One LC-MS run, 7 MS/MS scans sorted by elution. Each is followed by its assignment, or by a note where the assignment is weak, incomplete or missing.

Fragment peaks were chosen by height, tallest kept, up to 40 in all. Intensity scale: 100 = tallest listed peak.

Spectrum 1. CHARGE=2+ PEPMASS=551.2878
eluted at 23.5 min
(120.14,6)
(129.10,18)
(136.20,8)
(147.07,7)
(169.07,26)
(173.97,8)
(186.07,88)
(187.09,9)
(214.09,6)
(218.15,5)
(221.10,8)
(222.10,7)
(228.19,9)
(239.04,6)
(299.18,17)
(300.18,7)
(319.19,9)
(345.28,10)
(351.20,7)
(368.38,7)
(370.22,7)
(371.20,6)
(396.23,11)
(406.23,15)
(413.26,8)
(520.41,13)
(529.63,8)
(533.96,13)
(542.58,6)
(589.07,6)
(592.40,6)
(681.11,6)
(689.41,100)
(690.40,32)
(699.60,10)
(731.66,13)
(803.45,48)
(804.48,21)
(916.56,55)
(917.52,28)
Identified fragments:
- 147.07: y_1 +K
- 218.15: y_2 +A
- 319.19: y_3 +T
- 406.23: y_4 +S
- 592.40: y_5 +W
- 689.41: y_6 +P
- 345.28: y_6^2
- 803.45: y_7 +N
- 916.56: y_8 +L
- 186.07: b_2 +GQ
- 299.18: b_3 +L
- 413.26: b_4 +N
- 129.10: y_1-H2O
- 169.07: b_2-NH3
- 396.23: b_4-NH3
- 690.40: y_6 isotope
- 804.48: y_7 isotope
- 917.52: y_8 isotope
Possible identities: {"GQLNPWSTAK": 0.99}
Modifications: none
Precursor error: -0.4 ppm
Share of listed intensity explained: 74%

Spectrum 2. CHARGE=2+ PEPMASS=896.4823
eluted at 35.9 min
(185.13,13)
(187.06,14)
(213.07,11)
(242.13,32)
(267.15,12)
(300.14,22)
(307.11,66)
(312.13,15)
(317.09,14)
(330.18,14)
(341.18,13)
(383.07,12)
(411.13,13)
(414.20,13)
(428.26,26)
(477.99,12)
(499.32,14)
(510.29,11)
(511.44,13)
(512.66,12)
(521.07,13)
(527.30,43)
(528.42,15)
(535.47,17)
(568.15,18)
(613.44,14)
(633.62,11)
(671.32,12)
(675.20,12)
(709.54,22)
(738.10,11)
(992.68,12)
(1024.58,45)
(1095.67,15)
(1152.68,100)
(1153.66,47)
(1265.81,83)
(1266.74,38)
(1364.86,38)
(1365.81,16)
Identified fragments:
- 709.54: y_5
- 1024.58: y_8 +TTL
- 1095.67: y_9 +A
- 1152.68: y_10 +G
- 1265.81: y_11 +I
- 633.62: y_11^2
- 1364.86: y_12 +V
- 187.06: b_2 +GE
- 300.14: b_3 +I
- 428.26: b_4 +Q
- 527.30: b_5 +V
- 738.10: y_13-H2O^2
- 411.13: b_4-NH3
- 510.29: b_5-NH3
- 499.32: a_5
- 528.42: b_5 isotope
- 1153.66: y_10 isotope
- 1266.74: y_11 isotope
- 1365.81: y_12 isotope
Possible identities: {"GEIQVIGATTLNEYRK": 0.99}
Modifications: none
Precursor error: -1.5 ppm
Share of listed intensity explained: 63%

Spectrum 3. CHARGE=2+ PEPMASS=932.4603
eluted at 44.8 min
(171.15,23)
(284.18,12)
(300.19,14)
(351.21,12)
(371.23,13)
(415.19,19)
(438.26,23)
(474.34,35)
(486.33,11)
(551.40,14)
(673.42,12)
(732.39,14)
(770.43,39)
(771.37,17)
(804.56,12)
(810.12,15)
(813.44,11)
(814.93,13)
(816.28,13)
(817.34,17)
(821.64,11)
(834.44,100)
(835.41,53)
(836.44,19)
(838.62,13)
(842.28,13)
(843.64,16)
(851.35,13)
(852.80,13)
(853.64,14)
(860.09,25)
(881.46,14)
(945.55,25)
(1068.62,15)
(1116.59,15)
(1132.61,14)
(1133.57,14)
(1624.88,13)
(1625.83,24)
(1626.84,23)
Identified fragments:
- 351.21: y_3 +M[Oxidation]GK
- 438.26: y_4 +S
- 551.40: y_5 +I
- 834.44: y_8 +PGE
- 1132.61: y_11 +GLQ
- 171.15: b_2 +VA
- 284.18: b_3 +I
- 732.39: b_7
- 817.34: y_8-NH3
- 945.55: y_9-NH3
- 838.62: y_16-H2O^2
- 835.41: y_8 isotope
Possible identities: {"VAIGEDFGLQPGEISM[Oxidation]GK": 0.90}
Modifications: oxidation on M16
Precursor error: -1.3 ppm
Share of listed intensity explained: 41%

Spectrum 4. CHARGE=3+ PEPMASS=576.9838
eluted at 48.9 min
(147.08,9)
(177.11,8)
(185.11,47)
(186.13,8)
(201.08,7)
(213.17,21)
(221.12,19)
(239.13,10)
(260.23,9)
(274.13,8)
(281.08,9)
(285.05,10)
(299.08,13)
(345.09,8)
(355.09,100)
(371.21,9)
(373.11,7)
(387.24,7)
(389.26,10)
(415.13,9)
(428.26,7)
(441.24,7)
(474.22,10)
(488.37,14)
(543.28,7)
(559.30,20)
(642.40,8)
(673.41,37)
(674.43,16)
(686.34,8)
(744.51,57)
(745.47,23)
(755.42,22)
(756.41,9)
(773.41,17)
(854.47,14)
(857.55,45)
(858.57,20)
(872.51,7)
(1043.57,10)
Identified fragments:
- 147.08: y_1 +K
- 260.23: y_2 +I
- 389.26: y_3 +E
- 488.37: y_4 +V
- 559.30: y_5 +A
- 673.41: y_6 +N
- 744.51: y_7 +A
- 857.55: y_8 +L
- 1043.57: y_10 +SV
- 213.17: b_2 +LV
- 686.34: b_7
- 773.41: b_8 +S
- 387.24: b_8^2
- 872.51: b_9 +V
- 371.21: y_3-H2O
- 755.42: b_8-H2O
- 854.47: b_9-H2O
- 185.11: a_2
- 674.43: y_6 isotope
- 745.47: y_7 isotope
- 756.41: b_8-H2O isotope
- 858.57: y_8 isotope
Possible identities: {"LVSGEAESVLANAVEIK": 0.99}
Modifications: none
Precursor error: -0.6 ppm
Share of listed intensity explained: 63%

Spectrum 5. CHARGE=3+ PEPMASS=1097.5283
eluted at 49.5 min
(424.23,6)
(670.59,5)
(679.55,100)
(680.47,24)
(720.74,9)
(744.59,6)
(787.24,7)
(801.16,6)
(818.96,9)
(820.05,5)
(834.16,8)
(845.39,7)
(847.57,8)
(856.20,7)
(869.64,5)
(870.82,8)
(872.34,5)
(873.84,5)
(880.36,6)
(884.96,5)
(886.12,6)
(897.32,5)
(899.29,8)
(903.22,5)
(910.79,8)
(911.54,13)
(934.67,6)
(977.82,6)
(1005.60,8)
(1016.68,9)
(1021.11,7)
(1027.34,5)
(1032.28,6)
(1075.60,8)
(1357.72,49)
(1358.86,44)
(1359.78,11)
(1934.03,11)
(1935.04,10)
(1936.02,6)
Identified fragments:
- 424.23: y_3 +YNK
- 1357.72: y_13
- 679.55: y_13^2
- 880.36: y_24^3
- 744.59: b_12^2
- 801.16: b_13^2 +I
- 910.79: b_15^2 +YG
- 1934.03: b_16 +I
- 1358.86: y_13 isotope
- 1935.04: b_16 isotope
Possible identities: {"YDFVQDRYVGEDIYGIPPNGNGQGIVYNK": 0.60}

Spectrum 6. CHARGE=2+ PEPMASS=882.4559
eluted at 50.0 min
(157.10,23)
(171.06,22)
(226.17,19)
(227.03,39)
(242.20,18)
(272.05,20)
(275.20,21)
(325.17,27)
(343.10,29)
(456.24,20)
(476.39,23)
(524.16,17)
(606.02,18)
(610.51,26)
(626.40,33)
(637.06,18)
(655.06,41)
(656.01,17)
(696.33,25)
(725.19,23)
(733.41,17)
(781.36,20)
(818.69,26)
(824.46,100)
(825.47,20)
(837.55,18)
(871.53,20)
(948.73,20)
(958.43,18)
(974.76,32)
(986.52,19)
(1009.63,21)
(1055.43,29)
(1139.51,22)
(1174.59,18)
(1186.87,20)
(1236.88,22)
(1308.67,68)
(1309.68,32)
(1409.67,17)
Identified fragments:
- 476.39: y_4
- 837.55: y_7 +TFL
- 1009.63: y_9 +GD
- 1308.67: y_12 +PSD
- 655.06: y_12^2
- 1409.67: y_13 +T
- 242.20: b_3 +AIG
- 456.24: b_5 +LT
- 157.10: a_2
- 1309.68: y_12 isotope
Possible identities: {"AIGLTPSDGDTFLDITK": 0.90}
Modifications: none
Precursor error: -0.9 ppm
Share of listed intensity explained: 27%

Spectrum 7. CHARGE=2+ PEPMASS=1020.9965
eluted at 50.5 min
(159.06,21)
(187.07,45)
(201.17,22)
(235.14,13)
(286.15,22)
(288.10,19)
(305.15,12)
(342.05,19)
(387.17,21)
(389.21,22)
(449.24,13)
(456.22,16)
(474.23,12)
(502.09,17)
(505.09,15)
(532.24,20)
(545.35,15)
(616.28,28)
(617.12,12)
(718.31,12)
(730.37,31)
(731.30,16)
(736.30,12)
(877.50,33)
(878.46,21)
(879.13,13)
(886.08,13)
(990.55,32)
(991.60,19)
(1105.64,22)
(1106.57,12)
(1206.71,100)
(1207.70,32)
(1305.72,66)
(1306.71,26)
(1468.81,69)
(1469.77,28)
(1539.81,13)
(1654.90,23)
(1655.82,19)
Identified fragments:
- 389.21: y_3 +NQK
- 616.28: y_5 +NL
- 730.37: y_6 +N
- 877.50: y_7 +F
- 990.55: y_8 +L
- 1105.64: y_9 +D
- 1206.71: y_10 +T
- 1305.72: y_11 +V
- 1468.81: y_12 +Y
- 1539.81: y_13 +A
- 1654.90: y_14 +D
- 187.07: b_2 +GE
- 286.15: b_3 +V
- 387.17: b_4 +T
- 502.09: b_5 +D
- 736.30: b_7 +AY
- 718.31: b_7-H2O
- 159.06: a_2
- 474.23: a_5
- 545.35: a_6
- 617.12: y_5 isotope
- 731.30: y_6 isotope
- 991.60: y_8 isotope
- 1106.57: y_9 isotope
- 1207.70: y_10 isotope
- 1306.71: y_11 isotope
- 1469.77: y_12 isotope
- 1655.82: y_14 isotope
Possible identities: {"GEVTDAYVTDLFNNLNQK": 0.99}
Modifications: none
Precursor error: -0.8 ppm
Share of listed intensity explained: 80%

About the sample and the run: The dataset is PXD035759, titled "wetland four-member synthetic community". Conditions of this sample: organism: Ruminiclostridium cellulolyticum + Desulfovibrio vulgaris + Methanospirillum hungatei + Methanosaeta concilii; strain: H10 + Hildenborough + JF-1 + GP6; material: cells (quad-culture cell pellet); medium: modified VM medium with 10 g/L cellulose. Enzymatic digestion was performed using trypsin. Instrument: LTQ Orbitrap Elite; fragmentation: HCD. Fragments were measured at unit resolution, so match them within 0.5 m/z.